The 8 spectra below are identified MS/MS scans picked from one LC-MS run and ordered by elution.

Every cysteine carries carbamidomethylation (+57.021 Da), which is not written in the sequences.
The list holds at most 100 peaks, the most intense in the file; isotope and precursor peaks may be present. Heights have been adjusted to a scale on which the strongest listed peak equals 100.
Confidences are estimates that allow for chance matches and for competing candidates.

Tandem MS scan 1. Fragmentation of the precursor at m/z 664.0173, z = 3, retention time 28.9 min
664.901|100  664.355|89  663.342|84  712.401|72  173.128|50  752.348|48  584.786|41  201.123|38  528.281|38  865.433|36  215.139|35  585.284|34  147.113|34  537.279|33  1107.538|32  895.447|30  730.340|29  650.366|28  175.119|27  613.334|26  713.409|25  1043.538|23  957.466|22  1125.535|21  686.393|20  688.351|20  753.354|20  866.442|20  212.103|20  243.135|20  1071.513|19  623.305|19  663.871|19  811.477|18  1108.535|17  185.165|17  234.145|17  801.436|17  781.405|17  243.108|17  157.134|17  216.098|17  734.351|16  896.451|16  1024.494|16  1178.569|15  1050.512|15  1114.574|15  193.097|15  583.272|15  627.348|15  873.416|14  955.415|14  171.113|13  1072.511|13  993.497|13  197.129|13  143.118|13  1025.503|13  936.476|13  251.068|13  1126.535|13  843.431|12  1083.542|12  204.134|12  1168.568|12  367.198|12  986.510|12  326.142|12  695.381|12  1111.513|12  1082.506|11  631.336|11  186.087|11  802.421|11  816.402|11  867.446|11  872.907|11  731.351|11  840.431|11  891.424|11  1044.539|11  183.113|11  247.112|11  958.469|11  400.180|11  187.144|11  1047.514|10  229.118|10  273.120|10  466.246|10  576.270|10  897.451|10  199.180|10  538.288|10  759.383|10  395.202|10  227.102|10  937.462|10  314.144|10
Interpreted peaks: 147.113 (y1); 234.145 (y2); 623.305 (y5); 752.348 (y6); 865.433 (y7); 936.476 (y8); 993.497 (y9); 1050.512 (y10); 1107.538 (y11); 1178.569 (y12); 613.334 (b6); 712.401 (b7); 811.477 (b8); 688.351 (y6-CH4SO); 734.351 (y6-H2O); 801.436 (y7-CH4SO); 986.510 (y10-CH4SO); 1043.538 (y11-CH4SO); 1114.574 (y12-CH4SO); 695.381 (b7-NH3); 157.134 (a2); 186.087 (int. AGG); 243.108 (int. AGGG); 400.180 (int. NDAV); 713.409 (b7 isotope); 753.354 (y6 isotope); 866.442 (y7 isotope); 867.446 (y7 2nd isotope); 1044.539 (y11-CH4SO isotope); 1108.535 (y11 isotope)
Top candidate: AIKNDAVVAGGGAIEM[Oxidation]ELSK with an M+1 precursor
Estimated probability: 99%
Lower-ranked matches: none close

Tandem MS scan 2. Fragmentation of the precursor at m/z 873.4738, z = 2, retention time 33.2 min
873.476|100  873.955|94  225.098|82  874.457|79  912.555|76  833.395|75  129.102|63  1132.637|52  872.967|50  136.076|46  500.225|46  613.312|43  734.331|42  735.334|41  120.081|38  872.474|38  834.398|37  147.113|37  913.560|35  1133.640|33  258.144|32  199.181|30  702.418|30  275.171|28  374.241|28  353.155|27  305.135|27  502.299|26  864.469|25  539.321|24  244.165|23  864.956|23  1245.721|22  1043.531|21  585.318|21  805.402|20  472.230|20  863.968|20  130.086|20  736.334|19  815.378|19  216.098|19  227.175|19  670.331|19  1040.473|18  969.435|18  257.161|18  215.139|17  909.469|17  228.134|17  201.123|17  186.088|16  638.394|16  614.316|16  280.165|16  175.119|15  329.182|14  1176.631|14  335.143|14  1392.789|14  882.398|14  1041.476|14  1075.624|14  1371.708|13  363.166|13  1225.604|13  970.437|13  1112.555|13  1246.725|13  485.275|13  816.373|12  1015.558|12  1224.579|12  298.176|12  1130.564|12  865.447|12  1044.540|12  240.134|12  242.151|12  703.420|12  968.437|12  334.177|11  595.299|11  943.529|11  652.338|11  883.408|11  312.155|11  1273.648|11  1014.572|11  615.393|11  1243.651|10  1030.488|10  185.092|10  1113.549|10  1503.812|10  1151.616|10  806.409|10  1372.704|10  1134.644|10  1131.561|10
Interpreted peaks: 147.113 (y1); 275.171 (y2); 374.241 (y3); 502.299 (y4); 702.418 (y6); 912.555 (y8); 1075.624 (y9); 1132.637 (y10); 1245.721 (y11); 1392.789 (y12); 225.098 (b2); 353.155 (b3); 500.225 (b4); 613.312 (b5); 670.331 (b6); 833.395 (b7); 1043.531 (b9); 1130.564 (b10); 1243.651 (b11); 1371.708 (b12); 129.102 (y1-H2O); 130.086 (y1-NH3); 257.161 (y2-H2O); 258.144 (y2-NH3); 485.275 (y4-NH3); 1503.812 (y13-NH3); 335.143 (b3-H2O); 595.299 (b5-H2O); 815.378 (b7-H2O); 1112.555 (b10-H2O); 472.230 (a4); 585.318 (a5); 805.402 (a7); 863.968 (p-H2O++); 864.469 (p-NH3++); 872.967 (p++); 201.123 (int. IS); 216.098 (int. SQ); 228.134 (int. QV); 242.151 (int. LQ); 280.165 (int. PIS-H2O); 298.176 (int. PIS); 329.182 (int. SLQ); 334.177 (int. IGY); 363.166 (int. SQF); 539.321 (int. PISLQ); 120.081 (immonium F); 136.076 (immonium Y); 614.316 (b5 isotope); 703.420 (y6 isotope); 806.409 (a7 isotope); 834.398 (b7 isotope); 873.476 (p++ isotope); 913.560 (y8 isotope); 1044.540 (b9 isotope); 1131.561 (b10 isotope); 1133.640 (y10 isotope); 1134.644 (y10 2nd isotope); 1246.725 (y11 isotope); 1372.704 (b12 isotope)
Top candidate: HSQFIGYPISLQVQK with an M+1 precursor
Estimated probability: 99%
Lower-ranked matches: none close

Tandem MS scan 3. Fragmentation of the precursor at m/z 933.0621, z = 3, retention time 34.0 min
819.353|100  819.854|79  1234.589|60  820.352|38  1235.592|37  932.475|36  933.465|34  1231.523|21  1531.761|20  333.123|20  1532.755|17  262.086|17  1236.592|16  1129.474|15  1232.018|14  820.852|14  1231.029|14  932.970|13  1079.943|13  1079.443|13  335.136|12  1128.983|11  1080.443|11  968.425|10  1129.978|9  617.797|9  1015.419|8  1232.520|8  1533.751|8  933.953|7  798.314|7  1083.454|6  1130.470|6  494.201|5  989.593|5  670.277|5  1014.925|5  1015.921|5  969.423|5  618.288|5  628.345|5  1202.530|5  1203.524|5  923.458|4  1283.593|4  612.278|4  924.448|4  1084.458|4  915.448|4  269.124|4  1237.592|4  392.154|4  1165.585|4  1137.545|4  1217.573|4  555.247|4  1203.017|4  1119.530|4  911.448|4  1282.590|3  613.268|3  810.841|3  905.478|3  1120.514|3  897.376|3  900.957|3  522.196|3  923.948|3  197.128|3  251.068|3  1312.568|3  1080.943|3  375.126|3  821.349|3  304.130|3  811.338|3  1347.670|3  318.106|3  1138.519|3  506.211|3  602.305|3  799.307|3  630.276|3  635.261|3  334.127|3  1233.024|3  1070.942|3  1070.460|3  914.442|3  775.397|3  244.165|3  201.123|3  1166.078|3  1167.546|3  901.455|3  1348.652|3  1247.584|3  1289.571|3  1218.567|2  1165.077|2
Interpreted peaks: 506.211 (y4); 635.261 (y5); 798.314 (y6); 897.376 (y7); 968.425 (y8); 1083.454 (y9); 819.353 (y14++); 1014.925 (y17++); 1079.443 (y18++); 1128.983 (y19++); 1202.530 (y20++); 1231.029 (y21++); 1312.568 (y22++); 335.136 (b3); 392.154 (b4); 810.841 (y14-NH3++); 1070.460 (y18-H2O++); 1070.942 (y18-NH3++); 318.106 (b3-NH3); 375.126 (b4-NH3); 522.196 (b5-NH3); 670.277 (int. PRDADD); 811.338 (y14-NH3++ isotope); 819.854 (y14++ isotope); 820.352 (y14++ 2nd isotope); 820.852 (y14++ 3rd isotope); 969.423 (y8 isotope); 1015.419 (y17++ isotope); 1015.921 (y17++ 2nd isotope); 1079.943 (y18++ isotope); 1080.443 (y18++ 2nd isotope); 1080.943 (y18++ 3rd isotope); 1084.458 (y9 isotope); 1231.523 (y21++ isotope); 1232.018 (y21++ 2nd isotope); 1232.520 (y21++ 3rd isotope)
Top candidate: NGYGFVEFEDPRDADDAVYECNGR with an M+2 precursor
Estimated probability: 99%
Lower-ranked matches: none close

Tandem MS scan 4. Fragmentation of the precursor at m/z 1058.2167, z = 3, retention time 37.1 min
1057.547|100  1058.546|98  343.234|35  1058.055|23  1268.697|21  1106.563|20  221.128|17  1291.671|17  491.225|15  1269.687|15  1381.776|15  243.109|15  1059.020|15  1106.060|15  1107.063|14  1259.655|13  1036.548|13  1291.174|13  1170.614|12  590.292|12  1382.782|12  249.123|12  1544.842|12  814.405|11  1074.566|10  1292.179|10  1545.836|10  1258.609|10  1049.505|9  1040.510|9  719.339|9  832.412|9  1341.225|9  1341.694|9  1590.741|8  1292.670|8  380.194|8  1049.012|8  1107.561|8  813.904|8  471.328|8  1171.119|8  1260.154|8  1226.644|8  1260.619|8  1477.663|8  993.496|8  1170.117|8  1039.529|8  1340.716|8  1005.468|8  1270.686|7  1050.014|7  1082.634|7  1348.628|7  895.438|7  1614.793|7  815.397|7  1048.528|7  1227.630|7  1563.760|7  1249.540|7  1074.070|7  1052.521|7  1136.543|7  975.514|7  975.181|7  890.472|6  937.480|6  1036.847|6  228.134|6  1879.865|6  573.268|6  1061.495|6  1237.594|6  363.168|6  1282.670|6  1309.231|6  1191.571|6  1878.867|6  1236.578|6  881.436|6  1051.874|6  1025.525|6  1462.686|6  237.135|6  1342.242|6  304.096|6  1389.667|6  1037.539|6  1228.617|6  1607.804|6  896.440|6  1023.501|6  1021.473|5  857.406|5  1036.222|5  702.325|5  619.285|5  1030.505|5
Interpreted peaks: 343.234 (y3); 471.328 (y4); 1082.634 (y9); 1268.697 (y11); 1381.776 (y12); 1544.842 (y13); 1106.060 (y19++); 1170.117 (y20++); 1226.644 (y21++); 1291.174 (y22++); 1340.716 (y23++); 249.123 (b2); 363.168 (b3); 491.225 (b4); 590.292 (b5); 719.339 (b6); 832.412 (b7); 813.904 (b14++); 895.438 (b15++); 1048.528 (y18-H2O++); 1049.012 (y18-NH3++); 1074.070 (y19-CH4SO++); 1282.670 (y22-NH3++); 573.268 (b5-NH3); 814.405 (b7-H2O); 815.397 (b7-NH3); 1260.619 (b22-NH3++); 221.128 (a2); 1051.874 (p-NH3+++); 1057.547 (p+++); 228.134 (int. QV); 243.109 (int. NQ); 1074.566 (y19-CH4SO++ isotope); 1106.563 (y19++ isotope); 1107.063 (y19++ 2nd isotope); 1107.561 (y19++ 3rd isotope); 1170.614 (y20++ isotope); 1171.119 (y20++ 2nd isotope); 1291.671 (y22++ isotope); 1292.179 (y22++ 2nd isotope); 1292.670 (y22++ 3rd isotope); 1341.225 (y23++ isotope); 1382.782 (y12 isotope); 1545.836 (y13 isotope)
Top candidate: TFNQVEIKPEM[Oxidation]VGHYLGEFSITYKPVK with an M+2 precursor
Estimated probability: 95%
Lower-ranked matches: none close

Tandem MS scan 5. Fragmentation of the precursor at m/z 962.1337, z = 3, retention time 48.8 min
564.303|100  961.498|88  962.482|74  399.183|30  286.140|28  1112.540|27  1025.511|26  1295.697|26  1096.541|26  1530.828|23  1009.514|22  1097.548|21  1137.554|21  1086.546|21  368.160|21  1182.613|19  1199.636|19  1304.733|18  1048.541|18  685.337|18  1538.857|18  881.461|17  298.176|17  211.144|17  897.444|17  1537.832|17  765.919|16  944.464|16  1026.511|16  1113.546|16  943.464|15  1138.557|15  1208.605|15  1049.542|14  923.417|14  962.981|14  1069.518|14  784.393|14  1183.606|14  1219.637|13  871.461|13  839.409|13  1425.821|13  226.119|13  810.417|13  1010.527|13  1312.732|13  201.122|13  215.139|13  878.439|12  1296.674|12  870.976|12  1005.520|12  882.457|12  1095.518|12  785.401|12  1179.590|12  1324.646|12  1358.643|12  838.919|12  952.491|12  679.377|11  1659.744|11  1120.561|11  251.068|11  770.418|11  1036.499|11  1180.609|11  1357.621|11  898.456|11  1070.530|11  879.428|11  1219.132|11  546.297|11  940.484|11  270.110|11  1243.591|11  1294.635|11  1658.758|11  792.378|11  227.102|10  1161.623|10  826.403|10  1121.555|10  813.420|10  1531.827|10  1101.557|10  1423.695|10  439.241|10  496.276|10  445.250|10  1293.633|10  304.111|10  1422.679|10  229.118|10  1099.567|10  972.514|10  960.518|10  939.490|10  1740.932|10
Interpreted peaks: 679.377 (y5); 810.417 (y6); 881.461 (y7); 952.491 (y8); 1009.514 (y9); 1096.541 (y10); 1243.591 (y11); 1357.621 (y12); 1658.758 (y15); 879.428 (y16++); 368.160 (b3); 685.337 (b6); 784.393 (b7); 1025.511 (b10); 1179.590 (y11-CH4SO); 1293.633 (y12-CH4SO); 1358.643 (y26-H2O++); 785.401 (b7 isotope); 882.457 (y7 isotope); 1026.511 (b10 isotope); 1097.548 (y10 isotope); 1294.635 (y12-CH4SO isotope)
Top candidate: FGYVFAVSGPVVTAENM[Oxidation]SGAAMYELVR with an M+3 precursor
Estimated probability: 95%
Lower-ranked matches: none close

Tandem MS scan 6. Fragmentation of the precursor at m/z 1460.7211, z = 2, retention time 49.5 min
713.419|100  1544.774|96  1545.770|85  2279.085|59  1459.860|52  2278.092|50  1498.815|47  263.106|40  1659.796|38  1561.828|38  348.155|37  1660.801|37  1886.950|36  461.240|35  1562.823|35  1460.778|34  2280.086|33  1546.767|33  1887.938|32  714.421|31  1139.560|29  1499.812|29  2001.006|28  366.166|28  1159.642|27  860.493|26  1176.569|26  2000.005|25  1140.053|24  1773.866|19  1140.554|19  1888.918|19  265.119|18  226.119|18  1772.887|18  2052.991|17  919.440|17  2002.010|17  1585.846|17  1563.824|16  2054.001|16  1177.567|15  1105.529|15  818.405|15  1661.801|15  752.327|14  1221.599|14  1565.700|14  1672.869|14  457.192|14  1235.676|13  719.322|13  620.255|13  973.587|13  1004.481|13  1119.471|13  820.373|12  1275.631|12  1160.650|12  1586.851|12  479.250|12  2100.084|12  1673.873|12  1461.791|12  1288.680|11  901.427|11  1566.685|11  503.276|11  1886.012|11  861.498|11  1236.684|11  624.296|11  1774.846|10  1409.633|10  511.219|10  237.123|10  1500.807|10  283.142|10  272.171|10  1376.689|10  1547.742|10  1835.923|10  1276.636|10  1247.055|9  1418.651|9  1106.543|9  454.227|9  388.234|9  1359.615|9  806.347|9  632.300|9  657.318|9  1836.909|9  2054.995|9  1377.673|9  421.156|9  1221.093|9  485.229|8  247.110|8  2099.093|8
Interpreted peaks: 388.234 (y3); 632.300 (y5); 818.405 (y7); 1004.481 (y8); 1105.529 (y9); 1176.569 (y10); 1275.631 (y11); 1376.689 (y12); 1544.774 (y14); 1659.796 (y15); 1772.887 (y16); 1886.950 (y17); 2000.005 (y18); 2099.093 (y19); 657.318 (b6); 820.373 (b7); 919.440 (b8); 901.427 (b8-H2O); 457.192 (int. PTEE); 620.255 (int. PTEEY); 719.322 (int. PTEEYV); 1177.567 (y10 isotope); 1276.636 (y11 isotope); 1545.770 (y14 isotope); 1546.767 (y14 2nd isotope); 1660.801 (y15 isotope); 1661.801 (y15 2nd isotope); 1887.938 (y17 isotope); 2001.006 (y18 isotope); 2002.010 (y18 2nd isotope); 2100.084 (y19 isotope)
Top candidate: LSPTEEYVLNLDPATVATWSVEDVNR with an M+2 precursor
Estimated probability: 95%
Lower-ranked matches: none close

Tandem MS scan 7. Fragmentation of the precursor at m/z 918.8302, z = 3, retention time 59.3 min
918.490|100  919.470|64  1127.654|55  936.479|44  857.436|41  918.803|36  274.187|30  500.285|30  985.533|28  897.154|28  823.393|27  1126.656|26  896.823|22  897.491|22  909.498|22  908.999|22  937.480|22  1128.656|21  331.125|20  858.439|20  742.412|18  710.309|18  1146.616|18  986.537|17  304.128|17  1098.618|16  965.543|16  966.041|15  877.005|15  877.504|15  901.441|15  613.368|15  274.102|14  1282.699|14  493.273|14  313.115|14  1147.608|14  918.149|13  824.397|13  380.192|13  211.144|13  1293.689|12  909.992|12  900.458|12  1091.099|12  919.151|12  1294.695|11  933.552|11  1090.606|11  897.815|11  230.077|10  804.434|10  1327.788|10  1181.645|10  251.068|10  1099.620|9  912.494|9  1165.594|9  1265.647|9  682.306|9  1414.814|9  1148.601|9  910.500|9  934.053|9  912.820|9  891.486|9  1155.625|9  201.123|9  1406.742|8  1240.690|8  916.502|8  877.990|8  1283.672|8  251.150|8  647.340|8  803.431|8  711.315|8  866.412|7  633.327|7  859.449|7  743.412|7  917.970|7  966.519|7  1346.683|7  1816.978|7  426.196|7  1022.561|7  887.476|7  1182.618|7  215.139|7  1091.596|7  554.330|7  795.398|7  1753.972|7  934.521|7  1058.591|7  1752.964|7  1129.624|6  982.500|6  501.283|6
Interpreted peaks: 274.187 (y2); 500.285 (y4); 613.368 (y5); 742.412 (y6); 857.436 (y7); 985.533 (y8); 493.273 (y8++); 1098.618 (y9); 1346.683 (y11); 1816.978 (y15); 908.999 (y15++); 965.543 (y16++); 1090.606 (y18++); 230.077 (b2); 331.125 (b3); 710.309 (b6); 823.393 (b7); 936.479 (b8); 1146.616 (b10); 1293.689 (b11); 647.340 (b11++); 1406.742 (b12); 1181.645 (y10-CH4SO); 1282.699 (y11-CH4SO); 313.115 (b3-H2O); 426.196 (b4-H2O); 795.398 (a7); 896.823 (p-CH4SO+++); 912.494 (p-NH3+++); 211.144 (int. LP); 215.139 (int. TI); 251.150 (int. HL); 380.192 (int. IEH); 711.315 (b6 isotope); 743.412 (y6 isotope); 824.397 (b7 isotope); 858.439 (y7 isotope); 859.449 (y7 2nd isotope); 897.154 (p-CH4SO+++ isotope); 897.491 (p-CH4SO+++ 2nd isotope); 909.498 (y15++ isotope); 909.992 (y15++ 2nd isotope); 910.500 (y15++ 3rd isotope); 912.820 (p-NH3+++ isotope); 937.480 (b8 isotope); 966.041 (y16++ isotope); 986.537 (y8 isotope); 1091.099 (y18++ isotope); 1091.596 (y18++ 2nd isotope); 1099.620 (y9 isotope); 1294.695 (b11 isotope)
Top candidate: DNTIEHLLPLFLTM[Oxidation]LKDEIPEVR with an M+2 precursor
Estimated probability: 99%
Lower-ranked matches: none close

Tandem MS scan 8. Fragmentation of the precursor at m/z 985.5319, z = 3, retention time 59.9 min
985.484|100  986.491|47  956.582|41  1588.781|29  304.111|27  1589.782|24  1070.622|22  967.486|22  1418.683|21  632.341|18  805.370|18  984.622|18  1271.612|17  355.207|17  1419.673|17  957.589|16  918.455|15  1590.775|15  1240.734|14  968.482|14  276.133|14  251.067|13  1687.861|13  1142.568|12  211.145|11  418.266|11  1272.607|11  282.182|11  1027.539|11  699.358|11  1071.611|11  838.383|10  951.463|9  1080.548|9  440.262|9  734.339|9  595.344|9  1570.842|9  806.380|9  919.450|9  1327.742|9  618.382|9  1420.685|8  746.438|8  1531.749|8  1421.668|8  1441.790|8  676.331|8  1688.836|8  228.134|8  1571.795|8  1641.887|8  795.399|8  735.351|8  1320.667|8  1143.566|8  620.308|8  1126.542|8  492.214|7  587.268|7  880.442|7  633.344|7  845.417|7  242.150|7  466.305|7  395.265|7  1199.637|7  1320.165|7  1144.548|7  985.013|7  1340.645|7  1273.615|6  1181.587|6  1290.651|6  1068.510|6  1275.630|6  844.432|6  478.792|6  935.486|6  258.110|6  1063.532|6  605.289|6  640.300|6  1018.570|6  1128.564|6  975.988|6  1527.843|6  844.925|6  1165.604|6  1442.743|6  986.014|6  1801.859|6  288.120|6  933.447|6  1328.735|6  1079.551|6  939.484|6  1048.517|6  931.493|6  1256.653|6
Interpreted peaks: 418.266 (y4); 618.382 (y6); 746.438 (y7); 956.582 (y9); 478.792 (y9++); 1070.622 (y10); 1240.734 (y12); 1327.742 (y13); 1441.790 (y14); 1570.842 (y15); 1641.887 (y16); 1018.570 (y20++); 492.214 (b5); 605.289 (b6); 734.339 (b7); 805.370 (b8); 918.455 (b9); 1199.637 (b12); 282.182 (int. AIP); 395.265 (int. AIPL); 466.305 (int. PLALA); 595.344 (int. PLALAE); 957.589 (y9 isotope); 1328.735 (y13 isotope)
Top candidate: AFSDALEAIPLALAENSGLNPIQTVASIK with an M+1 precursor
Estimated probability: 99%
Lower-ranked matches: none close

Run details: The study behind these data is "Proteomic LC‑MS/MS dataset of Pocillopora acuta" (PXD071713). Sample species: Pocillopora acuta. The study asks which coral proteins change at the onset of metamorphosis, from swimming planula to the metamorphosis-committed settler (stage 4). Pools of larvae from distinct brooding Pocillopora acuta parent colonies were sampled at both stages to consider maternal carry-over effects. Sample details: material: whole larvae (pool of 10); time: planula larva. The protease here was trypsin. Fragmentation: HCD; instrument: Q Exactive HF.